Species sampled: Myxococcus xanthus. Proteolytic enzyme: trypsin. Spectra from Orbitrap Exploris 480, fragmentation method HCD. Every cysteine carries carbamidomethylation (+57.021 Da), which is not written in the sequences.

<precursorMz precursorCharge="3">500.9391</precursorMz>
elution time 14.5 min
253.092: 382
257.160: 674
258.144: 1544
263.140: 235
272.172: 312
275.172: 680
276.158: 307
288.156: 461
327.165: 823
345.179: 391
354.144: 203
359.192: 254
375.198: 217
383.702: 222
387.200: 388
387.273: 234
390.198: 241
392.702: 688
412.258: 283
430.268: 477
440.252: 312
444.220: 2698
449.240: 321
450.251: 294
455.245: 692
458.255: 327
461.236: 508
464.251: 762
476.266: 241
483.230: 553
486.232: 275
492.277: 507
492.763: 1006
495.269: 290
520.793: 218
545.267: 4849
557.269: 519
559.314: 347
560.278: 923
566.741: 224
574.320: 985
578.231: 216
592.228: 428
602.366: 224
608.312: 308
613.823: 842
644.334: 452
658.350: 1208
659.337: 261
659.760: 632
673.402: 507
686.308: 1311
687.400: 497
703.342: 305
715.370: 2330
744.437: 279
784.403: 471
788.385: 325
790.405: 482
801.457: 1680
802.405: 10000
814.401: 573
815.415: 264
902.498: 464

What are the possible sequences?
ERAEAEKLLADQK
How sure: high, 99%

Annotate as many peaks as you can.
{"y2-H2O": 257.16, "y2-NH3": 258.14, "y2": 275.17, "y3": 390.20, "b8-H2O 2+": 455.25, "y4": 461.24, "b8 2+": 464.25, "b4": 486.23, "p-NH3 3+": 495.27, "b9 2+": 520.79, "b5": 557.27, "y5": 574.32, "b11 2+": 613.82, "b6": 686.31, "y6": 687.40, "b7": 814.40}
Likely also present: SLSGLTGPDR (2+, m/z 501.76): b3 288.16, b4 345.18, y3 387.20, y4 444.22, y5 545.27, b6 559.31, y6 658.35, y7 715.37, y8 802.41